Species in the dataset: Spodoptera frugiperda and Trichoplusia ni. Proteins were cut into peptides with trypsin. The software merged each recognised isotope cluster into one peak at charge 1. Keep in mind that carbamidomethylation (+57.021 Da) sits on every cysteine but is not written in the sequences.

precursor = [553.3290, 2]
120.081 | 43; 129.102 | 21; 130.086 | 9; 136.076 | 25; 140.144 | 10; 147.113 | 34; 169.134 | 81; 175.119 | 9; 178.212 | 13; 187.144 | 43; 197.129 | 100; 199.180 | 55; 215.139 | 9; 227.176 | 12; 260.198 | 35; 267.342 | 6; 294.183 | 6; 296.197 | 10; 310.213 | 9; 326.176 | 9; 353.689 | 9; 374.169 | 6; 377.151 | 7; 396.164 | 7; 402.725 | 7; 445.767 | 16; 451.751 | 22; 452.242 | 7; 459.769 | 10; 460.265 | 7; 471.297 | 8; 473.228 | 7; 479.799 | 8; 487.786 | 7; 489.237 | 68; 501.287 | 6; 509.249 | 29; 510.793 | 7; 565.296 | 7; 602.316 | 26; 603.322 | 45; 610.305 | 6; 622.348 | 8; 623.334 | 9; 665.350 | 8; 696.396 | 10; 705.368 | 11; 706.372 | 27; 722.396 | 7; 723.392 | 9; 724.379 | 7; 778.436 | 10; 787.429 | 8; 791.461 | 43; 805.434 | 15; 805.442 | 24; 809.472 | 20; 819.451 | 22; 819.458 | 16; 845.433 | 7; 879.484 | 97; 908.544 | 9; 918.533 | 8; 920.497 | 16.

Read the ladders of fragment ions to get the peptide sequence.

The precursor at m/z 553.3290, charge 2+, has a neutral mass of 1104.643 Da.

y-ion series, C-terminus onward, starting at 19.018 (water plus a proton):
y1 147.113: +128.095 = K
y2 260.198: +113.085 = L/I
y? 665.350: +405.152 = an unresolved gap
y? 778.436: +113.086 = L/I
y? 879.484: +101.048 = T
Whole peptide (MH+) minus the last y ion: 226.17 = maybe L/I + L/I

Reading, N- to C-terminus: <226.17>TL<405.152>LK (unresolved stretches are given as masses). Read L as L or I.

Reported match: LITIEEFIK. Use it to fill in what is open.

226.17 Da is LI, whose residues add up to 226.168.
405.152 Da is EEF, whose residues add up to 405.154.
The peptide's calculated mass is 1104.643 Da.

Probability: 0.98
Annotation:
| m/z | ion |
|---|---|
| 147.113 | y1 |
| 260.198 | y2 |
| 665.350 | y5 |
| 778.436 | y6 |
| 879.484 | y7 |
| 227.176 | b2 |
| 129.102 | y1-H2O |
| 130.086 | y1-NH3 |
| 487.786 | y8-H2O^2 |
| 310.213 | b3-H2O |
| 199.180 | a2 |
| 473.228 | internal-TIEE |
| 120.081 | F immonium |